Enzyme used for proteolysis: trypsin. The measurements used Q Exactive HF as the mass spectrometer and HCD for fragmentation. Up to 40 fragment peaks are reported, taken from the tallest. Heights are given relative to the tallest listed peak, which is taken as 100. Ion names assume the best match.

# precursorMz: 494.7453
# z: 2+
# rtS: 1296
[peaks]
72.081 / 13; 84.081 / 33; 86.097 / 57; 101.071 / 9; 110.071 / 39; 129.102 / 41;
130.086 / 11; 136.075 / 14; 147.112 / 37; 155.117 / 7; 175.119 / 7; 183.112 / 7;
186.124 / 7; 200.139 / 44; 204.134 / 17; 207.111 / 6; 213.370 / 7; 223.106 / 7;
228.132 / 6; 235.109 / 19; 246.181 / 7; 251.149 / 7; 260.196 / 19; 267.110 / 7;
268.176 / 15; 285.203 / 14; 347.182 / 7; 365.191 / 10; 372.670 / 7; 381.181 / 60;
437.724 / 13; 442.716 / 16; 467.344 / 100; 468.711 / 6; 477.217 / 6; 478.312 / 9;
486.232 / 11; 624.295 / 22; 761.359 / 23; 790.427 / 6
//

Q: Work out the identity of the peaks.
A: y1 = 147.112, y2 = 204.134, y5 = 624.295, y6 = 761.359, y6++ = 381.181, y7++ = 437.724, b2 = 228.132, b3 = 365.191, y1-H2O = 129.102, y1-NH3 = 130.086, y2-H2O = 186.124, y6-NH3++ = 372.670, b3-H2O = 347.182, a2 = 200.139, p-NH3++ = 486.232, internal-LH = 251.149, internal-HE = 267.110, imm K-NH3 = 84.081, imm L/I = 86.097, imm Q = 101.071, imm H = 110.071, imm Y = 136.075

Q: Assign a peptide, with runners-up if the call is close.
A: NLHEYQGK
Estimated confidence: 0.99

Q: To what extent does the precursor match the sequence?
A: Since the calculated m/z is 494.7460, the error works out to -1.4 ppm.

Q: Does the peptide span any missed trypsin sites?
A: The peptide contains none.

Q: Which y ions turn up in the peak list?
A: y1, y2, y5, y6 and y7.